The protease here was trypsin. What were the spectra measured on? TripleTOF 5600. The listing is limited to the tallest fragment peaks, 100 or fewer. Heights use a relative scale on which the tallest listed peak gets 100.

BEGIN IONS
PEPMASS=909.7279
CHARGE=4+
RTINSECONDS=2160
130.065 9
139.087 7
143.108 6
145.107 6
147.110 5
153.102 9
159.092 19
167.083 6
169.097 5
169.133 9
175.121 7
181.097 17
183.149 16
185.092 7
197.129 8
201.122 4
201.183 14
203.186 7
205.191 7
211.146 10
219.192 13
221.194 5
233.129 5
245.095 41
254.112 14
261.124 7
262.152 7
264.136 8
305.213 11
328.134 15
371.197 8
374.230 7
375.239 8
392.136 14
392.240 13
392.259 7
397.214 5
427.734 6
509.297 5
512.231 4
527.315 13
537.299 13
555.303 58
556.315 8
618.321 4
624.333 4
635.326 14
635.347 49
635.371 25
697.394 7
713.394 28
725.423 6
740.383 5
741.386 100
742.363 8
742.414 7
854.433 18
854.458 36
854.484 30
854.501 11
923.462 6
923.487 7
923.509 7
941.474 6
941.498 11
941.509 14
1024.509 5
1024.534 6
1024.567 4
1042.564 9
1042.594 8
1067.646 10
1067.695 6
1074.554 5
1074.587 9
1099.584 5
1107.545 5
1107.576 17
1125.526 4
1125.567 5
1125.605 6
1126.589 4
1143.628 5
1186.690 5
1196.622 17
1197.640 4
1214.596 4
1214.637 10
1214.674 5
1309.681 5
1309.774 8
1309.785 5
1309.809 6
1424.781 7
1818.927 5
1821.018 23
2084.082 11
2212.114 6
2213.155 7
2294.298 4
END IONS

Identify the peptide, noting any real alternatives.
[iTRAQ8plex]-SYWLSTTAPLPM[Oxidation]M[Oxidation]PVAEDEIK[iTRAQ8plex]PYISR
Confidence: confident
Close rivals: none

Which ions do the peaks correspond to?
159.092 -> Imm-W | 169.097 -> int AP | 169.133 -> int PV-28 | 175.121 -> y1 | 183.149 -> int PL-28 | 197.129 -> int PV | 201.122 -> int LS | 211.146 -> int PL | 233.129 -> int PY-28 | 245.095 -> int PM[Oxidation] | 261.124 -> int PY | 262.152 -> y2 | 305.213 -> cleaved tag | 375.239 -> y3 | 392.240 -> b1 | 527.315 -> a2 | 537.299 -> b2-18 | 555.303 -> b2 | 618.321 -> y5-17 | 635.347 -> y5 | 713.394 -> a3 | 741.386 -> b3 | 854.484 -> b4 | 923.487 -> b5-18 | 941.498 -> b5 | 1024.534 -> b6-18 | 1042.564 -> b6 | 1067.646 -> y6 | 1125.605 -> b7-18 | 1196.622 -> b8-18 | 1214.637 -> b8 | 1309.774 -> y8 | 1424.781 -> b10 | 1821.018 -> y13 | 2212.114 -> b17

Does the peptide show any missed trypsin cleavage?
None.